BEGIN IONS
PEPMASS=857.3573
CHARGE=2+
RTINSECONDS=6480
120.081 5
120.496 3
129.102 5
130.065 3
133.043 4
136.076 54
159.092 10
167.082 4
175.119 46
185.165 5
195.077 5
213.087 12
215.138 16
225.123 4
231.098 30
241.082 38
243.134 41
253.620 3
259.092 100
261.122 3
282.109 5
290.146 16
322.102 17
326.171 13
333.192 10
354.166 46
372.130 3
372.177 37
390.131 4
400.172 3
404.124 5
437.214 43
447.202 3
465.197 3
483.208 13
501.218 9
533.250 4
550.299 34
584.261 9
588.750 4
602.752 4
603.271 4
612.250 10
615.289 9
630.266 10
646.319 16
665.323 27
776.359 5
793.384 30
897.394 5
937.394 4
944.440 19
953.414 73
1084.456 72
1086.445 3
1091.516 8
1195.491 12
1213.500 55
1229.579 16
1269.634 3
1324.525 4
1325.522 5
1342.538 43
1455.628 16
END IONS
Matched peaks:
- 120.081: imm F
- 133.043: imm C(cam)
- 175.119: y1
- 215.138: int(EL-CO)
- 225.123: int(EL-H2O)
- 231.098: a2
- 241.082: b2-H2O
- 243.134: int(EL)
- 259.092: b2
- 290.146: y2
- 354.166: b3-H2O
- 372.177: b3
- 390.131: int(EEM)
- 404.124: int(C(cam)QD)
- 437.214: y3
- 483.208: b4-H2O
- 501.218: b4
- 550.299: y4
- 612.250: b5-H2O
- 630.266: b5
- 665.323: y5
- 776.359: y6-NH3
- 793.384: y6
- 953.414: y7
- 1084.456: y8
- 1195.491: y9-H2O
- 1213.500: y9
- 1324.525: y10-H2O
- 1325.522: y10-NH3
- 1342.538: y10
- 1455.628: y11
Possible sequences:
1) EELEEMC(cam)QDLFDR - confident, 99%
Calculated monoisotopic mass: 1712.7022 Da
Matched intensity: 76%
Cleavages seen: 11 of 12
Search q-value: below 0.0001
Species: Nematostella vectensis
Observed mass: 1712.700 Da
Residues the ladder does not order: none

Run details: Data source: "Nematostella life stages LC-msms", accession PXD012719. Derived from Nematostella vectensis. enzyme=trypsin. Spectra from Q Exactive, fragmentation method HCD.